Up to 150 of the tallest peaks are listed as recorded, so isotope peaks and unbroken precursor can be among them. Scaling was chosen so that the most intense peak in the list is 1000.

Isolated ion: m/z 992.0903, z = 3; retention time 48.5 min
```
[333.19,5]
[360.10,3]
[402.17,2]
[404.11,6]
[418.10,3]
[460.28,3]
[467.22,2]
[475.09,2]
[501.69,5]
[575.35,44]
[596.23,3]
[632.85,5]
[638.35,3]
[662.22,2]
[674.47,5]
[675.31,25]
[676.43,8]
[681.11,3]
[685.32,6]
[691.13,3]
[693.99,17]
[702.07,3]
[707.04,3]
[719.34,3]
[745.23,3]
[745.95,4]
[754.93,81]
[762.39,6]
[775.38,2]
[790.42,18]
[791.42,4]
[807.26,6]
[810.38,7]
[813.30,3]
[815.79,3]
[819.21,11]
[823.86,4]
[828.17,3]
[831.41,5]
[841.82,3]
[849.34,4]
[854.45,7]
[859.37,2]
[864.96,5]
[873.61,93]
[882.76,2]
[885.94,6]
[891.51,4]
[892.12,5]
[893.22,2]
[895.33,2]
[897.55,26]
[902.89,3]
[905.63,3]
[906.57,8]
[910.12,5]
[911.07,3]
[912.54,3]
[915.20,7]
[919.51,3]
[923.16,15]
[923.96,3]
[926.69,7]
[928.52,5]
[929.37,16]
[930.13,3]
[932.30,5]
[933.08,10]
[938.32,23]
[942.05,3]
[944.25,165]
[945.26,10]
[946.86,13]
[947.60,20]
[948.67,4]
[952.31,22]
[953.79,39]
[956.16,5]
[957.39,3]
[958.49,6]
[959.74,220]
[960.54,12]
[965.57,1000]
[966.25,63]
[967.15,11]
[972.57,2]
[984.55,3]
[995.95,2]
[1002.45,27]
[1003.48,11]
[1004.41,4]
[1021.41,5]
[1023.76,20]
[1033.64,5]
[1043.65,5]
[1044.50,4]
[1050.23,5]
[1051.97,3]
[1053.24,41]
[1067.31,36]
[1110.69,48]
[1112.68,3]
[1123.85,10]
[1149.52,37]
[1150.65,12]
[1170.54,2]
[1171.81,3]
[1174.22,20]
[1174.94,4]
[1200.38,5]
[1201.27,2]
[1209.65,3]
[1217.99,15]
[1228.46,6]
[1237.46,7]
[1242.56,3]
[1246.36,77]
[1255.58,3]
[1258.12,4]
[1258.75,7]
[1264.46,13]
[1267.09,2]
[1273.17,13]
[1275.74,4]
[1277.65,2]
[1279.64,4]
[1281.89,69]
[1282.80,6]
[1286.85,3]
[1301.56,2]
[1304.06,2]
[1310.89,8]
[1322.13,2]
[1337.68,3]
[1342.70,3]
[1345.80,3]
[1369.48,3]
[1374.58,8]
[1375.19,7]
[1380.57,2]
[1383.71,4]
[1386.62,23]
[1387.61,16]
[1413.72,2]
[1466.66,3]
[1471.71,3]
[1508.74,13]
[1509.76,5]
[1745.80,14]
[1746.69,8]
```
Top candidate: none found

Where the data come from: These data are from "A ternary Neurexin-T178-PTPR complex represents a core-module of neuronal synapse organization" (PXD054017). The study covers Mus musculus and Rattus norvegicus. Sample details: material: brain membrane fraction; treatment: affinity purification with anti-TAFA1; method: Orbitrap Elite, CID top10. Enzyme: trypsin. The data were collected using CID fragmentation. The fragment scans are low resolution (about ±0.5 m/z).